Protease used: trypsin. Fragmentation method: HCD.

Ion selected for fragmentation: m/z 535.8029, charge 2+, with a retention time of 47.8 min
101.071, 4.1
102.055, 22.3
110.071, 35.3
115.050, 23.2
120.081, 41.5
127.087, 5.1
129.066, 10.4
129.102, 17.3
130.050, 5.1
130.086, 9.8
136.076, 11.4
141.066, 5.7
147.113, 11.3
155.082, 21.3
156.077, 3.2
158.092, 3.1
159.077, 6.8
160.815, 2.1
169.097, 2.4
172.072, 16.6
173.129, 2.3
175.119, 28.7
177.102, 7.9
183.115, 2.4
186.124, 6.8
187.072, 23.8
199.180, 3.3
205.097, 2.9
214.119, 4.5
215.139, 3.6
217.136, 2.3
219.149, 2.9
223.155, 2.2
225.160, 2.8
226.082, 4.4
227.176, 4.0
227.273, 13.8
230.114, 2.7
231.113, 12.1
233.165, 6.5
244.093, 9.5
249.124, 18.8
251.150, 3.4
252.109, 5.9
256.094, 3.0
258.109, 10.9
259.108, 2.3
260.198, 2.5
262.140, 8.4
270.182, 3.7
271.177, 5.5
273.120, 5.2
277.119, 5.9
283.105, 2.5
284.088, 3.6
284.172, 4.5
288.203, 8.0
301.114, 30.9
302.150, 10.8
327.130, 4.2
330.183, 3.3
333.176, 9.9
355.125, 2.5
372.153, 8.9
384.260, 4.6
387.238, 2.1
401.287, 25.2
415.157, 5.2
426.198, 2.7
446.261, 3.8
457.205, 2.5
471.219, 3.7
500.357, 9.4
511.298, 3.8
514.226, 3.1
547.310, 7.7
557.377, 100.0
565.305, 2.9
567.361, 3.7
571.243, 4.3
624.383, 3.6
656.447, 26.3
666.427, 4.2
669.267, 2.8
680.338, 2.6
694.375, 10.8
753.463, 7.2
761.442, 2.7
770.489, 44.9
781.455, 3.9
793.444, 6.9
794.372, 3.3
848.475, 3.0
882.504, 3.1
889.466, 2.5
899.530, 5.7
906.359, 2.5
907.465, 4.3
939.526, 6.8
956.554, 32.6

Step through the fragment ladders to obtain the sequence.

Converting the precursor at m/z 535.8029 (2+) to neutral mass gives 1069.591 Da.

The y ladder begins at 19.018 (water plus a proton) and is read from the C-terminus:
y1 175.119: +156.101 = R
y2 288.203: +113.084 = L/I
y3 401.287: +113.084 = L/I
y4 500.357: +99.070 = V
y5 557.377: +57.020 = G
y6 656.447: +99.070 = V
y7 770.489: +114.042 = N
y8 899.530: +129.041 = E
y9 956.554: +57.024 = G
End of the y ladder to MH+: 114.04 = maybe N, or G + G

Start at 1.007 (a proton) and follow the b series from the N-terminus:
b 115.050: +114.043 = maybe N, or G + G
b 172.072: +57.022 = G
b 301.114: +129.042 = E
b 415.157: +114.043 = N
b 514.226: +99.069 = V
b 571.243: +57.017 = G

So far the sequence reads [114.043 Da]GENVGVLLR, with masses in place of the unread parts. Mass does not tell L from I, so L stands for either.

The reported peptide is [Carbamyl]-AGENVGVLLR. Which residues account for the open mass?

[Carbamyl]-A accounts for the 114.043 gap (calc. 114.043).
Peptide mass: 1069.588 Da (calculated).

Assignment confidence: 90%
Interpreted peaks:
102.055	imm(E)
115.050	b1
158.092	y1-NH3
159.077	int GE-CO
172.072	b2
175.119	y1
186.124	int NV-CO
187.072	int GE
199.180	int LL-CO
214.119	int NV
226.082	int EN-H2O
227.176	int LL
244.093	int EN
270.182	int GVL
271.177	y2-NH3
273.120	a3
283.105	b3-H2O
288.203	y2
301.114	b3
384.260	y3-NH3
401.287	y3
415.157	b4
500.357	y4
514.226	b5
557.377	y5
571.243	b6
656.447	y6
753.463	y7-NH3
770.489	y7
882.504	y8-NH3
899.530	y8
939.526	y9-NH3
956.554	y9